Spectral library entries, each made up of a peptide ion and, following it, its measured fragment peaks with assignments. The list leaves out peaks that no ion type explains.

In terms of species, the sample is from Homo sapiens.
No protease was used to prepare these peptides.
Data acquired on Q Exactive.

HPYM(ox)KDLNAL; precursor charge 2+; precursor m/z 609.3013
235.119 100.0 b2,
1080.536 87.1 y9,
1086.512 47.1 b9,
901.426 44.8 b7,
998.435 36.7 b8-NH3,
1016.544 36.5 y9-CH4SO,
380.171 33.8 b3-H2O,
1058.508 27.8 a9,
983.488 27.4 y8,
535.246 25.4 b9-NH3++,
788.344 22.2 b6,
203.139 20.7 y2,
919.487 19.0 y8-CH4SO,
987.468 18.8 a8,
883.412 17.0 b7-H2O,
132.102 15.5 y1,
534.748 15.3 b9-H2O++,
873.430 13.2 a7,
770.323 11.0 b6-H2O,
756.427 10.6 y7-CH4SO,
673.395 9.5 y6,
997.454 8.6 b8-H2O,
820.426 8.0 y7,
837.429 7.8 b7-CH4SO,
1063.511 7.1 y9-NH3,
651.284 6.6 int(PYM(ox)KD),
408.158 5.7 int(PYM(ox)),
398.185 5.7 b3,
966.460 5.6 y8-NH3,
1015.469 5.0 b8,
317.182 4.8 y3
Posterior probability: 0.99

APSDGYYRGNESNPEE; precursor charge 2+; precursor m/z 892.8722
1411.585 100.0 b13,
374.156 52.1 y3,
227.103 16.2 int(PE),
1394.570 15.5 b13-NH3,
1383.598 15.4 a13,
1340.542 11.4 y11-NH3,
1210.505 8.3 b11,
356.145 7.5 y3-H2O,
1194.496 6.1 y10,
199.108 5.1 int(PE-CO),
1616.635 4.6 y14,
1297.541 4.2 b12,
1529.615 3.7 y13,
488.200 3.7 y4,
259.093 3.7 y2-H2O,
1637.672 3.6 b15,
1609.687 3.3 a15,
910.405 3.0 b8,
1081.463 3.0 b10,
1279.515 3.0 b12-H2O,
857.360 3.0 y15++,
141.102 3.0 a2,
810.825 2.7 b15-NH3++,
1393.577 2.6 b13-H2O,
371.157 2.4 b4,
300.119 2.0 int(PSD),
169.097 2.0 b2,
277.104 1.9 y2,
1182.522 1.7 a11,
1414.590 1.7 y12,
1031.432 1.5 y9,
256.129 1.4 b3,
520.205 1.1 int(PSDGY),
848.847 1.1 y15-NH3++,
212.103 1.1 int(NP)
Posterior probability: 0.99

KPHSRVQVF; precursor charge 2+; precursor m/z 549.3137
872.473 100.0 y7,
969.523 99.7 y8,
226.155 21.7 b2,
735.417 19.8 y6,
833.481 15.3 b7,
932.545 14.4 b8,
904.550 7.8 a8,
209.128 4.5 b2-NH3,
345.203 4.0 b3-H2O,
166.086 3.7 y1,
208.144 2.0 b2-H2O,
120.078 1.8 imm. F,
265.155 1.8 y2
Posterior probability: 0.99